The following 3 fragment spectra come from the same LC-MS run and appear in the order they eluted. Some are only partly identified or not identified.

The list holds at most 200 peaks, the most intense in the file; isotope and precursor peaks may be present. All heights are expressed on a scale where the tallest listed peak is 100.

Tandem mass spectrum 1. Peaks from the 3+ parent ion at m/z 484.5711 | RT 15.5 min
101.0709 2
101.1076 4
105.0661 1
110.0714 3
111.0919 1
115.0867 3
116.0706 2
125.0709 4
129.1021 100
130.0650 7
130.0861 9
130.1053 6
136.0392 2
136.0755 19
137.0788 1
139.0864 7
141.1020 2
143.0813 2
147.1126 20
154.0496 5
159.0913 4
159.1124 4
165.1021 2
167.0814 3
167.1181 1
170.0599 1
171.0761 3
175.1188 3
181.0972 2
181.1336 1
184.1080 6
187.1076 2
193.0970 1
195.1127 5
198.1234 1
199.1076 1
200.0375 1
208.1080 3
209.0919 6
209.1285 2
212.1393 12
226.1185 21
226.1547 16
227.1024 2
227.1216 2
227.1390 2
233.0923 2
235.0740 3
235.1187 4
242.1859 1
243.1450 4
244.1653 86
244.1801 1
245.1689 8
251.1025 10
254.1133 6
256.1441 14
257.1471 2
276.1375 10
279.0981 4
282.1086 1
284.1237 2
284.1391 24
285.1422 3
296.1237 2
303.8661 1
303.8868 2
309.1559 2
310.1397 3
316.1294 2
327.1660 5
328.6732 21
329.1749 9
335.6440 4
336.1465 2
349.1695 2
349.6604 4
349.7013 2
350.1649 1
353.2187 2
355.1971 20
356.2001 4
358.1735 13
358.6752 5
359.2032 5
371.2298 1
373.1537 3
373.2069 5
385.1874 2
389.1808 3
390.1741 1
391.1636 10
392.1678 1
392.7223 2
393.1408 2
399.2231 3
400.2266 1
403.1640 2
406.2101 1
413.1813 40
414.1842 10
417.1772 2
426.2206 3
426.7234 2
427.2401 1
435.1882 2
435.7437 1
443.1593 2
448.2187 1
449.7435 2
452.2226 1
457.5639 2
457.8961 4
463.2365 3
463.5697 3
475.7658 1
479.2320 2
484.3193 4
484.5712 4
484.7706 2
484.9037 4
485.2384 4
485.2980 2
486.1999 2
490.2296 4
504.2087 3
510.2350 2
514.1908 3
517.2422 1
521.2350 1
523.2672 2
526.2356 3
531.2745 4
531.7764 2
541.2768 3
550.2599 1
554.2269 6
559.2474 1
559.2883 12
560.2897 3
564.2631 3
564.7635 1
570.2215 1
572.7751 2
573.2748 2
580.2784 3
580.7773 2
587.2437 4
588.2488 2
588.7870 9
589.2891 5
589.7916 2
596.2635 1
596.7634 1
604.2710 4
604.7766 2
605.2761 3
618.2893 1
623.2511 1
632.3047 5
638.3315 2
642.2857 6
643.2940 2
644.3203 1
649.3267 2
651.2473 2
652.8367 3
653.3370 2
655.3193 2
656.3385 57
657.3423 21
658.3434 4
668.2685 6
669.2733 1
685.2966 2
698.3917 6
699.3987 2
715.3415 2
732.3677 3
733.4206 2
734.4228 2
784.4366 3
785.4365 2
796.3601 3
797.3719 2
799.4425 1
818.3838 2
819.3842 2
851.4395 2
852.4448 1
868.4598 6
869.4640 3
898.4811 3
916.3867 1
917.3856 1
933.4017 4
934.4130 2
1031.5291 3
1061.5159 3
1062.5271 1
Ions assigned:
K immonium 101.1076
y1-H2O 129.1021
y1-NH3 130.0861
y1-H2O isotope 130.1053
Y immonium 136.0755
Y immonium isotope 137.0788
y1 147.1126
W immonium 159.0913
y3²⁺ 187.1076
int(EP-CO) 199.1076
int(EP-H2O) 209.0919
b2-CH4SO 212.1393
y2-H2O 226.1547
int(EP) 227.1024
y2-NH3 227.1390
int(NK) 243.1450
y2 244.1653
y2 isotope 245.1689
int(N(deam)Y-CO) 251.1025
int(PW-CO) 256.1441
int(PW-CO) isotope 257.1471
b2 276.1375
int(N(deam)Y) 279.0981
int(PW) 284.1391
int(PW) isotope 285.1422
int(WE) 316.1294
b3-CH4SO 327.1660
y5²⁺ 328.6732
y5²⁺ isotope 329.1749
y3-H2O 355.1971
y3-H2O isotope 356.2001
b3-H2O 373.1537
y3 373.2069
b6-NH3²⁺ 390.1741
b3 391.1636
b3 isotope 392.1678
y6²⁺ 392.7223
int(N(deam)YN) 393.1408
int(YNK) 406.2101
int(PWE) 413.1813
int(PWE) isotope 414.1842
y7²⁺ 449.7435
parent-CH4SO³⁺ 463.2365
parent-CH4SO³⁺ isotope 463.5697
parent³⁺ 484.5712
parent³⁺ isotope 484.9037
parent³⁺ 2nd isotope 485.2384
b4-CH4SO 490.2296
int(PWEP) 510.2350
int(KN(deam)YN) 521.2350
a4 526.2356
y8²⁺ 531.2745
y8²⁺ isotope 531.7764
y4-H2O 541.2768
b4 554.2269
y4 559.2883
y4 isotope 560.2897
y9-NH3²⁺ 580.2784
y9-NH3²⁺ isotope 580.7773
y9²⁺ 588.7870
y9²⁺ isotope 589.2891
y9²⁺ 2nd isotope 589.7916
b9-NH3²⁺ 596.2635
b9-NH3²⁺ isotope 596.7634
b5-CH4SO 604.2710
b5-CH4SO isotope 605.2761
y5-H2O 638.3315
y10-NH3²⁺ 644.3203
b5-NH3 651.2473
y10²⁺ 652.8367
y10²⁺ isotope 653.3370
y5 656.3385
y5 isotope 657.3423
y5 2nd isotope 658.3434
b5 668.2685
b5 isotope 669.2733
b6-CH4SO 732.3677
y6 784.4366
y6 isotope 785.4365
b6 796.3601
y7 898.4811
First choice: M(ox)KN(deam)YNKPWEPK [almost certain]
PTMs: oxidation on M1 and deamidation on N3 | Error: -0.0 ppm | Observed mass: 1450.691 Da

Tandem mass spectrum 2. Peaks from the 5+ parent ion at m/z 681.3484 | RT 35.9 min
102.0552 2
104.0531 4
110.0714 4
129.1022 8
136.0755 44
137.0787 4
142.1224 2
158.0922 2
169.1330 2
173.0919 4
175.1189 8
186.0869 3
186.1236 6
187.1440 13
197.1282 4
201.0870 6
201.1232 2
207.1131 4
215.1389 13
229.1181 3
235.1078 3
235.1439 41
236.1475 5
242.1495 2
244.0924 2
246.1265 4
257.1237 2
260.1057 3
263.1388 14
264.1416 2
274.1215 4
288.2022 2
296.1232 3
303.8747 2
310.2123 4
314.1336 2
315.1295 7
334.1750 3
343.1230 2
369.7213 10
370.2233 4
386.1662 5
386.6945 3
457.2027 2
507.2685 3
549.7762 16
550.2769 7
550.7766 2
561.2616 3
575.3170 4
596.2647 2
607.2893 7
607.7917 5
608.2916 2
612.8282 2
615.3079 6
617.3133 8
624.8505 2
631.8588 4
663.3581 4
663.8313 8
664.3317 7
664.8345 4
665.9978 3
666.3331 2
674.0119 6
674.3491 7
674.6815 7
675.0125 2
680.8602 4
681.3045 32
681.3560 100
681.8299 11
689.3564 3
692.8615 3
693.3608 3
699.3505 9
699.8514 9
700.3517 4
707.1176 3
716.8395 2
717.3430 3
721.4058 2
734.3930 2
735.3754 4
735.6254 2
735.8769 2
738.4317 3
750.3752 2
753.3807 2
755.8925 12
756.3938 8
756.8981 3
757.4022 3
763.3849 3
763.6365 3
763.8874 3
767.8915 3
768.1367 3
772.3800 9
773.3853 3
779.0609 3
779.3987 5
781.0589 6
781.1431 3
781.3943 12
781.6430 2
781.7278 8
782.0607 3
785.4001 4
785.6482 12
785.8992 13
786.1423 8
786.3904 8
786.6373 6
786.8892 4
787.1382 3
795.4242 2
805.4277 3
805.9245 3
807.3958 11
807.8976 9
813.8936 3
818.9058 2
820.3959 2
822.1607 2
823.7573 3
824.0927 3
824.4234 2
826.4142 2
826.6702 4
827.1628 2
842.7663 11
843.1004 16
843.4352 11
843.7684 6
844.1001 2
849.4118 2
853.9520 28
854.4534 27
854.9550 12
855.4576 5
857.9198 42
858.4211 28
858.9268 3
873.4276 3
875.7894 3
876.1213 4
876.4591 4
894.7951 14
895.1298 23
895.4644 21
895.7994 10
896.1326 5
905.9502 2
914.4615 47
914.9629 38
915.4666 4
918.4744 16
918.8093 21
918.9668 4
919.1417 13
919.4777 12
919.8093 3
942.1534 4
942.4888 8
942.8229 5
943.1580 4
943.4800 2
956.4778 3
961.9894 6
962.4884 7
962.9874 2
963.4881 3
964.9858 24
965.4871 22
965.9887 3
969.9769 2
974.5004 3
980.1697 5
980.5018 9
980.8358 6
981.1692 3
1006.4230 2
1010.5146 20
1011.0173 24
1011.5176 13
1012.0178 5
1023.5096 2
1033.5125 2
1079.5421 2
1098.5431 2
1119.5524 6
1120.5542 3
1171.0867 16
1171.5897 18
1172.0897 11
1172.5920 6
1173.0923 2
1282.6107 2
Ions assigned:
E immonium 102.0552
H immonium 110.0714
Y immonium 136.0755
Y immonium isotope 137.0787
y1-NH3 158.0922
int(PV-CO) 169.1330
int(AE-CO) 173.0919
y1 175.1189
int(NA) 186.0869
int(GK) 186.1236
int(PV) 197.1282
int(AE) 201.0870
int(ID-CO) 201.1232
int(YA-CO) 207.1131
int(ID) 229.1181
int(YA) 235.1078
a2 235.1439
a2 isotope 236.1475
int(EN) 244.0924
int(NAA) 257.1237
b2 263.1388
b2 isotope 264.1416
int(PSE-H2O) 296.1232
int(PVL) 310.2123
int(PSE) 314.1336
int(AEN) 315.1295
b3 334.1750
y6²⁺ 369.7213
y6²⁺ isotope 370.2233
int(AENA) 386.1662
y9²⁺ 549.7762
y9²⁺ isotope 550.2769
y9²⁺ 2nd isotope 550.7766
y10²⁺ 607.2893
y10²⁺ isotope 607.7917
y10²⁺ 2nd isotope 608.2916
y11²⁺ 663.8313
y11²⁺ isotope 664.3317
y11²⁺ 2nd isotope 664.8345
y18³⁺ 674.0119
y18³⁺ isotope 674.3491
y18³⁺ 2nd isotope 674.6815
y18³⁺ 3rd isotope 675.0125
y12²⁺ 699.3505
y12²⁺ isotope 699.8514
y12²⁺ 2nd isotope 700.3517
y6-NH3 721.4058
y6 738.4317
y13²⁺ 755.8925
y13²⁺ isotope 756.3938
y13²⁺ 2nd isotope 756.8981
y13²⁺ 3rd isotope 757.4022
y21³⁺ 781.0589
y21³⁺ isotope 781.3943
y21³⁺ 2nd isotope 781.7278
y21³⁺ 3rd isotope 782.0607
y14²⁺ 805.4277
y14²⁺ isotope 805.9245
y22³⁺ 823.7573
y22³⁺ isotope 824.0927
y22³⁺ 2nd isotope 824.4234
y23³⁺ 842.7663
y23³⁺ isotope 843.1004
y23³⁺ 2nd isotope 843.4352
y23³⁺ 3rd isotope 843.7684
y15²⁺ 853.9520
y15²⁺ isotope 854.4534
y15²⁺ 2nd isotope 854.9550
y15²⁺ 3rd isotope 855.4576
y24³⁺ 875.7894
y24³⁺ isotope 876.1213
y24³⁺ 2nd isotope 876.4591
y25³⁺ 894.7951
y25³⁺ isotope 895.1298
y25³⁺ 2nd isotope 895.4644
y25³⁺ 3rd isotope 895.7994
y16²⁺ 918.4744
y27³⁺ 942.1534
y27³⁺ isotope 942.4888
y27³⁺ 2nd isotope 942.8229
y27³⁺ 3rd isotope 943.1580
y17²⁺ 961.9894
y17²⁺ isotope 962.4884
y17²⁺ 2nd isotope 962.9874
y17²⁺ 3rd isotope 963.4881
y28³⁺ 980.1697
y28³⁺ isotope 980.5018
y28³⁺ 2nd isotope 980.8358
y28³⁺ 3rd isotope 981.1692
y18²⁺ 1010.5146
y18²⁺ isotope 1011.0173
y18²⁺ 2nd isotope 1011.5176
y18²⁺ 3rd isotope 1012.0178
y9 1098.5431
y21²⁺ 1171.0867
y21²⁺ isotope 1171.5897
y21²⁺ 2nd isotope 1172.0897
y21²⁺ 3rd isotope 1172.5920
First choice: VYAENAAGVGKPSHPSEPVLAIDAC(cam)EPPRNVR isolated at M+2 [almost certain]
PTMs: carbamidomethylation on C25 | Observed mass: 3401.706 Da (M+2 peak)

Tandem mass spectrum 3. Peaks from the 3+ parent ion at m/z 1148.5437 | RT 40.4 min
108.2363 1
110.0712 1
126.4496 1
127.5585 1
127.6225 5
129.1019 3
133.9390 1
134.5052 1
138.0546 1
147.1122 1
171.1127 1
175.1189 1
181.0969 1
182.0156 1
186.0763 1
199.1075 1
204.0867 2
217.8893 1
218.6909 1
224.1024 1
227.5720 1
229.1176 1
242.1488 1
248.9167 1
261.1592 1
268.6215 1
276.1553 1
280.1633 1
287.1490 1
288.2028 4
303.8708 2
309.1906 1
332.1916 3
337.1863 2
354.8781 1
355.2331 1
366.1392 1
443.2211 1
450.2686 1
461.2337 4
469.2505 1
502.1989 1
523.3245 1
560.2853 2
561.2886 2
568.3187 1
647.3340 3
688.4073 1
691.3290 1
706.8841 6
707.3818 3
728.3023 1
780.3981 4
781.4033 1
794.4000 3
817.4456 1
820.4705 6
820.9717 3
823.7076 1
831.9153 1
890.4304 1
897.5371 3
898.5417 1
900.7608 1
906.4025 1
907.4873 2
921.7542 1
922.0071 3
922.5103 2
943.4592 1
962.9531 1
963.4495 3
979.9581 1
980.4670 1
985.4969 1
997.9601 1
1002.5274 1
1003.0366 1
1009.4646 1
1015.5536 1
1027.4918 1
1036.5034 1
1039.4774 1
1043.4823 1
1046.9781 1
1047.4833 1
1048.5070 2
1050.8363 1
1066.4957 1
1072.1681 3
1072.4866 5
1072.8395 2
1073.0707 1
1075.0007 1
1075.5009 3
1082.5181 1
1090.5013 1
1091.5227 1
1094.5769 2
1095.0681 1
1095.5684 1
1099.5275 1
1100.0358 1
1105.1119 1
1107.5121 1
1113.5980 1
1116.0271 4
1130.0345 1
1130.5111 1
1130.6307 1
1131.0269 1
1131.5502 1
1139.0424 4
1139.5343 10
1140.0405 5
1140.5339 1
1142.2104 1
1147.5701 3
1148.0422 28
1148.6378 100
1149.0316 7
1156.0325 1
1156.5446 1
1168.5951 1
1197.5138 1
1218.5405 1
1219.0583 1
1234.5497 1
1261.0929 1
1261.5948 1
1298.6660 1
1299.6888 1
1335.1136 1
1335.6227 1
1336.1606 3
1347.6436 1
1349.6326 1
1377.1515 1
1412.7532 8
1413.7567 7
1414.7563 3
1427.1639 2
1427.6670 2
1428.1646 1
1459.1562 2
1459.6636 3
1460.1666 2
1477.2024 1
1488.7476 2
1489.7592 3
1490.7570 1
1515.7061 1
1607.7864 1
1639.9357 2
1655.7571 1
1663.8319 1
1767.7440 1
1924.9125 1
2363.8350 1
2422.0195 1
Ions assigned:
y1-H2O 129.1019
y1 147.1122
b2 229.1176
y2 276.1553
y17²⁺ 962.9531
y17²⁺ isotope 963.4495
y9 1048.5070
y28³⁺ 1072.1681
y19-H2O²⁺ 1082.5181
y19²⁺ 1091.5227
b20-H2O²⁺ 1139.5343
b20-H2O²⁺ isotope 1140.0405
b20-H2O²⁺ 2nd isotope 1140.5339
parent-H2O³⁺ 1142.2104
y20²⁺ 1156.0325
y22-NH3²⁺ 1261.0929
y22-NH3²⁺ isotope 1261.5948
b24²⁺ 1335.1136
b24²⁺ isotope 1335.6227
y12 1349.6326
y25-CH4SO²⁺ 1427.1639
y25-CH4SO²⁺ isotope 1427.6670
y25-CH4SO²⁺ 2nd isotope 1428.1646
y25²⁺ 1459.1562
y25²⁺ isotope 1459.6636
y25²⁺ 2nd isotope 1460.1666
y17 1924.9125
First choice: IDPTVTM(ox)MQVEEKPDVTYSDVGGC(cam)KEQIEK isolated at M+1 [more likely than not]; alternatively IDPTVTMM(ox)QVEEKPDVTYSDVGGC(cam)KEQIEK isolated at M+1 [less likely]
Observed mass: 3442.609 Da (M+1 peak)

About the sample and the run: Taxonomy: Homo sapiens. The protease here was trypsin. Fragment spectra were generated by HCD and measured on Q Exactive.